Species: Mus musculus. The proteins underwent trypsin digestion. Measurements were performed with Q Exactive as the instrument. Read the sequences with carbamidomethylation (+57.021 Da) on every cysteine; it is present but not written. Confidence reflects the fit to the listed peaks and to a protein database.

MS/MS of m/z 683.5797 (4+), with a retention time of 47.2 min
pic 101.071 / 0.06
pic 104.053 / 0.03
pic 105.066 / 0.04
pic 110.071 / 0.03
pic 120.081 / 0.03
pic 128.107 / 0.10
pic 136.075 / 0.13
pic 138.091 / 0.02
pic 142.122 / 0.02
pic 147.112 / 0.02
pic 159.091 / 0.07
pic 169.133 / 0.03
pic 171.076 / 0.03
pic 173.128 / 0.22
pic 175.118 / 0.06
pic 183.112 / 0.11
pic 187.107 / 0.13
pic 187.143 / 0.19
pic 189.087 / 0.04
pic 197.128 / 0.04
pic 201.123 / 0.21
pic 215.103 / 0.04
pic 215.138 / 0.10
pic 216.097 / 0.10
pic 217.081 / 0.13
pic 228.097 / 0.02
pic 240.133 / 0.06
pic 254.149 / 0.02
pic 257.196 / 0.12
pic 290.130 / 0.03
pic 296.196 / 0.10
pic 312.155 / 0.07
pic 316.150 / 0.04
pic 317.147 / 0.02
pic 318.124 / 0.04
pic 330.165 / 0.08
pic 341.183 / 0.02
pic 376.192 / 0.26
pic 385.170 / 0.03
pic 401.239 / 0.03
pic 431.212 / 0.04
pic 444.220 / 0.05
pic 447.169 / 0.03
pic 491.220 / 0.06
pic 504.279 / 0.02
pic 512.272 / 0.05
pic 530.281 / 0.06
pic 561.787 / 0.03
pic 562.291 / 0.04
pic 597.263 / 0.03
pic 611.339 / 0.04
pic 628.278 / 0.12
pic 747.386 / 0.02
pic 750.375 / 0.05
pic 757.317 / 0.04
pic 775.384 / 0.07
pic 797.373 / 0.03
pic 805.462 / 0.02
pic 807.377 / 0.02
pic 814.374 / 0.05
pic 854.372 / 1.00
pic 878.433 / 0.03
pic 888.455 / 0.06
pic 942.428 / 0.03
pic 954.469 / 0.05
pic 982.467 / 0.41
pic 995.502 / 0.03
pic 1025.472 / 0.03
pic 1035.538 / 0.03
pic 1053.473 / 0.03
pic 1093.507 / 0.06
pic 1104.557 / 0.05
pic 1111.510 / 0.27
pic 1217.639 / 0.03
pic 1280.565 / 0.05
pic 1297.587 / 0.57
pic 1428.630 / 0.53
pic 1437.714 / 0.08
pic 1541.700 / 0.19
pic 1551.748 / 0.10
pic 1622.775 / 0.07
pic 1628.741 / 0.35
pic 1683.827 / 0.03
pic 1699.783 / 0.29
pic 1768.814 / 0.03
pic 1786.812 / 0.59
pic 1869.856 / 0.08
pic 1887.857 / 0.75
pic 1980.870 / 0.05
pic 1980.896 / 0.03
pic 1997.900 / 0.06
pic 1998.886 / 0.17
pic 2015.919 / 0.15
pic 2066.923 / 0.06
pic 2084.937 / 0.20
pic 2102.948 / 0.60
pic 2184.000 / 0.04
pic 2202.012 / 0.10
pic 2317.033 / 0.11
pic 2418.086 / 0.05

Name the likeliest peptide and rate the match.
1) VTLTDVSQTSASLMWEKPEHDGGSR (confidence 99%)

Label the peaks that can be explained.
Imm-Q (101.07), Imm-M (104.05), Imm-H (110.07), Imm-W (159.09), int. TS-H2O (171.08), a2 (173.13), y1 (175.12), b2-H2O (183.11), int. VS (187.11), int. TL-CO (187.14), int. TS (189.09), int. TL-H2O (197.13), b2 (201.12), int. DV (215.10), int. TL (215.14), int. SQ (216.10), int. TD (217.08), int. MW-CO (290.13), b3-H2O (296.20), int. LTD-H2O (312.16), int. TDV (316.15), int. SQT (317.15), int. MW (318.12), int. LTD (330.17), y4 (376.19), int. LMW (431.21), int. WEK (444.22), int. MWE (447.17), y5 (491.22), b5-H2O (512.27), b5 (530.28), b6-H2O (611.34), y6 (628.28), y7 (757.32), y8 (854.37), y9 (982.47), y10-H2O (1093.51), y10 (1111.51), y11-NH3 (1280.57), y11 (1297.59), y12 (1428.63), y13 (1541.70), y14 (1628.74), y15 (1699.78), y16-H2O (1768.81), y16 (1786.81), y17-H2O (1869.86), y17 (1887.86), y18-H2O (1997.90), y18-NH3 (1998.89), y18 (2015.92), y19-H2O (2084.94), y19 (2102.95), y20-H2O (2184.00), y20 (2202.01), y21 (2317.03), y22 (2418.09)

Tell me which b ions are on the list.
b2 and b5.

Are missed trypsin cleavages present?
It has none.

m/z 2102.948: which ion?
Identity of m/z 2102.948: y19 - the last 19 residues (SQTSASLMWEKPEHDGGSR), charge 1+.